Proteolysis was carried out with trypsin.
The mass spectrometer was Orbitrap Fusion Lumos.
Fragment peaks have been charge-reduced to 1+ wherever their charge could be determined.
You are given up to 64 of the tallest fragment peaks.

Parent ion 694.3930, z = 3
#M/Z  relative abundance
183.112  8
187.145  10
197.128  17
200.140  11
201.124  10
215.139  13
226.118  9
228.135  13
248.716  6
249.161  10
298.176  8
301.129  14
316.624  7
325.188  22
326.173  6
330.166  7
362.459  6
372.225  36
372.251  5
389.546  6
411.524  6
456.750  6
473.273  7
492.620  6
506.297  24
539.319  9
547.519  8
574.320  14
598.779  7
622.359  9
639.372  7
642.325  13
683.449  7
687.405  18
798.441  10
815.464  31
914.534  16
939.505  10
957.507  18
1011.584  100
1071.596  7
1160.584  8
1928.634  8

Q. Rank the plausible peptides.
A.
  LTTLDLWNLPVQITTPQK - almost certain

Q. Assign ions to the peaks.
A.
372.225  y_3 +PQK
473.273  y_4 +T
574.320  y_5 +T
687.405  y_6 +I
815.464  y_7 +Q
914.534  y_8 +V
1011.584  y_9 +P
506.297  y_9(2+)
215.139  b_2 +LT
957.507  b_8
228.135  y_4-18(2+)
798.441  y_7-17
197.128  b_2-18
298.176  b_3-18
639.372  b_6-18
187.145  a_2
226.118  int PQ
301.129  int WN
325.188  int NLP
330.166  int TLD
539.319  int PVQIT

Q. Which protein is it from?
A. Putative lipase ROG1 (ROG1, P53118), residues 169 to 186.